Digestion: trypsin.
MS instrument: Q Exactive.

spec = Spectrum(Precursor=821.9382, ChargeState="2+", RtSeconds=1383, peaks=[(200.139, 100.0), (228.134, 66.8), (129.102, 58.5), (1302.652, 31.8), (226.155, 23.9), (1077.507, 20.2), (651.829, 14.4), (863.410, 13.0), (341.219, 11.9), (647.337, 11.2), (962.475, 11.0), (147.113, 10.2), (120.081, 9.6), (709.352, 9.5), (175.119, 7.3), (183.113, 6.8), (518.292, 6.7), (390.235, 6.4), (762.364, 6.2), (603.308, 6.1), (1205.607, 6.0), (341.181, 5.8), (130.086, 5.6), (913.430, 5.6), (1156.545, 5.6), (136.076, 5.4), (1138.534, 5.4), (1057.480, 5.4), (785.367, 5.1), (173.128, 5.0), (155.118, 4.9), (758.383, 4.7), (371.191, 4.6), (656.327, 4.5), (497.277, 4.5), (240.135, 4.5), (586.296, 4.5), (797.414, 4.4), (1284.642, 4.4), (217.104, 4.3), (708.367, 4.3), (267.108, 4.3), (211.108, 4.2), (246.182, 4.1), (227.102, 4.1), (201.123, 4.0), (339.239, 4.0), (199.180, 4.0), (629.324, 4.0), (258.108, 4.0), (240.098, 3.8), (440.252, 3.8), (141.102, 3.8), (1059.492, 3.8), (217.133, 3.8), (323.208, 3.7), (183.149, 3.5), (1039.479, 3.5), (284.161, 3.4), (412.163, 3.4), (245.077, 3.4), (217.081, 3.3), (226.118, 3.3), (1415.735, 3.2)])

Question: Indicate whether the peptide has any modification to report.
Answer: None.

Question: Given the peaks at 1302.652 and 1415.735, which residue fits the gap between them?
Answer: The peaks are 113.083 apart, matching leucine or isoleucine (L/I) with residue mass 113.084.

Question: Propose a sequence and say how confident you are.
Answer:
1. NILPKDVTDEQGSVK, probability 99%

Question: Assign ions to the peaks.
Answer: 129.102 (y1-H2O), 130.086 (y1-NH3), 147.113 (y1), 173.128 (internal VT-CO), 183.113 (internal VT-H2O), 200.139 (a2), 201.123 (internal VT), 211.108 (b2-NH3), 217.081 (internal TD), 226.155 (internal PK), 228.134 (b2), 240.098 (internal EQ-H2O), 245.077 (internal DE), 246.182 (y2), 258.108 (internal EQ), 323.208 (b3-H2O), 339.239 (internal LPK), 341.181 (internal PKD), 341.219 (b3), 390.235 (y4), 440.252 (internal PKDV), 518.292 (y5), 603.308 (y11++), 629.324 (y6-H2O), 647.337 (y6), 651.829 (y12++), 656.327 (internal PKDVTD), 708.367 (y13++), 762.364 (y7), 863.410 (y8), 962.475 (y9), 1059.492 (y10-H2O), 1077.507 (y10), 1205.607 (y11), 1284.642 (y12-H2O), 1302.652 (y12), 1415.735 (y13)